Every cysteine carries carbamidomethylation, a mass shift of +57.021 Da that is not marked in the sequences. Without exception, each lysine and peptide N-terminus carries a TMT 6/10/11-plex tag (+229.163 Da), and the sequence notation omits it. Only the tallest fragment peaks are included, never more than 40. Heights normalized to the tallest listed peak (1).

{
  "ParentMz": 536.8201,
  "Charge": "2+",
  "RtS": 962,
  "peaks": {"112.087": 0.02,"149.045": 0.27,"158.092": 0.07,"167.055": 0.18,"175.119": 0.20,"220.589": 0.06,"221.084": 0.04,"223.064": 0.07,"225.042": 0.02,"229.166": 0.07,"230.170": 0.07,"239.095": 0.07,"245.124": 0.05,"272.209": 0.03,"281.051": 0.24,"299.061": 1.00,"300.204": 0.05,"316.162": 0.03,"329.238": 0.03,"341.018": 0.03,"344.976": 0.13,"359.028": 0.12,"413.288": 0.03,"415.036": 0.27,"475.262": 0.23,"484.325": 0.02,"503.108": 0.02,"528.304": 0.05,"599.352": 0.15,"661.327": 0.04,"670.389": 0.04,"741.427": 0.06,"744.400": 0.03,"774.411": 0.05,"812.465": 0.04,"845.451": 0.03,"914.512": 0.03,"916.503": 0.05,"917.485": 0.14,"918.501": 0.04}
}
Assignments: 175.119 = y1; 316.162 = y5²⁺; 744.400 = y6; 329.238 = b1; 158.092 = y1-NH3; 528.304 = prec-NH3²⁺; 112.087 = imm(R-NH3); 230.170 = whole tag
Sequence: VLQAQER (strong)
Mods: only the fixed ones; Precursor error: +1.6 ppm; Cleavages seen: 3 of 6; Observed mass: 1071.626 Da

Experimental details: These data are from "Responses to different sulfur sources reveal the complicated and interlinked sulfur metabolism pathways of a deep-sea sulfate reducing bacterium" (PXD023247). Sample: Oceanidesulfovibrio marinus. The proteins had been digested by trypsin. Precursors were fragmented using HCD; instrument: Q Exactive Plus.